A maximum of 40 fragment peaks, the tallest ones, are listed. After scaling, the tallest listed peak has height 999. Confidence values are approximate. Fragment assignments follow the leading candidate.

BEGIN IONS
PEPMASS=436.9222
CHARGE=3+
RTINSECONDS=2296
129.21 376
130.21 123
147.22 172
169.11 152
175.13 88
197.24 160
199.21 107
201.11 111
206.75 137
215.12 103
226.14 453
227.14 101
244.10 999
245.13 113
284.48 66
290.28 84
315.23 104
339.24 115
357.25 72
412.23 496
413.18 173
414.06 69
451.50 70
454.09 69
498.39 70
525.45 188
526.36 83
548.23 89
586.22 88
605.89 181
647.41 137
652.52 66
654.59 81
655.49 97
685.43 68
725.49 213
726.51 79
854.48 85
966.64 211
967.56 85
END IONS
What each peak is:
147.22 y1
244.10 y2
315.23 y3
412.23 y4
206.75 y4²⁺
525.45 y5
654.59 y6
725.49 y7
966.64 y9
548.23 y10²⁺
215.12 b2
655.49 b6
129.21 y1-H2O
226.14 y2-H2O
197.24 b2-H2O
413.18 y4 13C
526.36 y5 13C
726.51 y7 13C
967.56 y9 13C
Possible identities: {"VDKLQAELPAPK": "99%"}
Modified residues: none; Precursor mass error: -0.1 ppm; Explained intensity: 68%; Bond coverage: 9 of 11; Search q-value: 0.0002; Protein: Manganese catalase (cat, A0A1S1P8D3); Observed mass: 1307.745 Da; Residues whose order the peaks leave open: V1-D2, L4-Q5

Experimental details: This sample is of Methylorubrum extorquens PA1 origin. The proteins underwent trypsin digestion. Instrument = Orbitrap Fusion; fragmentation = HCD. Fragment tolerance: 0.5 m/z.